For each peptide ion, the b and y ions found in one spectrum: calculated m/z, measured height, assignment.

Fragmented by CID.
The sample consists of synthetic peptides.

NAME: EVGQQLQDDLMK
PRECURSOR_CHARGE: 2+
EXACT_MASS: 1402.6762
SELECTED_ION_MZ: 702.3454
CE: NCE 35
peak_mz	height	label
749.350	1.00	y6+
862.434	0.90	y7+
621.291	0.74	y5+
990.492	0.63	y8+
588.290	0.50	y10++
1175.573	0.30	y10+
506.264	0.27	y4+
637.824	0.25	y11++
278.153	0.14	y2+
391.237	0.14	y3+
655.341	0.11	b6+
542.257	0.09	b5+
559.779	0.09	y9++
1013.453	0.08	b9+
1257.578	0.08	b11+
229.118	0.07	b2+
783.400	0.07	b7+
898.427	0.07	b8+
1126.537	0.06	b10+
414.198	0.05	b4+
495.750	0.05	y8++
375.179	0.04	y6++
1274.641	0.03	y11+
286.140	0.02	b3+
1118.551	0.02	y9+
$$$$

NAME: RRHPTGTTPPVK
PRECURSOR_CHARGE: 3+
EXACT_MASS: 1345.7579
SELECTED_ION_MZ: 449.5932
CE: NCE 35
peak_mz	height	label
600.833	1.00	b11++
440.287	0.28	y4+
454.246	0.17	b8++
551.299	0.08	b10++
147.113	0.07	y1+
343.234	0.03	y3+
403.723	0.03	b7++
502.773	0.03	b9++
271.171	0.02	y5++
313.210	0.02	b2+
400.729	0.02	y8++
517.785	0.02	y10++
225.638	0.01	b3++
541.334	0.01	y5+
699.404	0.01	y7+
$$$$

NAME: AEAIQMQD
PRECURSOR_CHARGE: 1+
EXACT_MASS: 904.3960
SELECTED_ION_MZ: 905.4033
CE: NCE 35
peak_mz	height	label
772.366	1.00	b7+
644.307	0.62	b6+
521.202	0.22	y4+
513.267	0.21	b5+
705.324	0.13	y6+
634.286	0.10	y5+
385.208	0.09	b4+
393.144	0.04	y3+
272.124	0.03	b3+
834.366	0.02	y7+
$$$$

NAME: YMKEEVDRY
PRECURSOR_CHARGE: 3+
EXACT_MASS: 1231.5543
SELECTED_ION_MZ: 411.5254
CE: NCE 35
peak_mz	height	label
535.253	1.00	y8++
469.733	0.79	y7++
453.209	0.33	y3+
552.249	0.13	b4+
526.247	0.11	b8++
681.291	0.09	b5+
276.628	0.06	b4++
390.683	0.06	b6++
295.111	0.05	b2+
341.149	0.05	b5++
810.363	0.05	y6+
338.182	0.04	y2+
$$$$

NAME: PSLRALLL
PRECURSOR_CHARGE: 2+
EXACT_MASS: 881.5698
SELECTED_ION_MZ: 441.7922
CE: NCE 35
peak_mz	height	label
376.245	1.00	b7++
638.398	0.57	b6+
751.482	0.50	b7+
319.703	0.32	b6++
245.186	0.20	y2+
698.492	0.15	y6+
785.524	0.15	y7+
454.277	0.10	b4+
132.102	0.06	y1+
185.092	0.06	b2+
525.314	0.05	b5+
585.408	0.05	y5+
298.176	0.04	b3+
227.642	0.03	b4++
263.161	0.02	b5++
$$$$